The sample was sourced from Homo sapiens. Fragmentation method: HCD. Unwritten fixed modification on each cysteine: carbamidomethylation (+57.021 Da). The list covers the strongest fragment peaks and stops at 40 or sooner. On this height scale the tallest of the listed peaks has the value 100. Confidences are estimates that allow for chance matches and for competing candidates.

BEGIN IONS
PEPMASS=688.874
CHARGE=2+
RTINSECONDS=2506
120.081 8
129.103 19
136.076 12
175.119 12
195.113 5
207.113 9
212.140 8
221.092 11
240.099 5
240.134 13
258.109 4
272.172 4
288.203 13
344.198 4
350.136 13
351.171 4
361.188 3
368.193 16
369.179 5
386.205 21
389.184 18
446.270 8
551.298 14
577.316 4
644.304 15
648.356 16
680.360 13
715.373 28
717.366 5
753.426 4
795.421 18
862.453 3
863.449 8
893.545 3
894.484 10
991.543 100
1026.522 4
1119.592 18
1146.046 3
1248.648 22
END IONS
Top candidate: KEQPVFAMTGLR
Match confidence: 99%
Modifications: none; Formula: C61H101N17O17S; Protein: Acylglycerol kinase, mitochondrial (AGK, Q53H12); Measured neutral mass: 1375.733 Da
Identified fragments: F immonium (120.08) | y1 (175.12) | internal EQ-H2O (240.10) | b2-H2O (240.13) | internal EQ (258.11) | y2 (288.20) | internal PVF (344.20) | b3-H2O (368.19) | b3-NH3 (369.18) | b3 (386.21) | y4 (446.27) | y10-H2O++ (551.30) | y5 (577.32) | y6 (648.36) | prec-NH3++ (680.36) | y7 (795.42) | y8 (894.48) | y9 (991.54) | y10 (1119.59) | y11 (1248.65)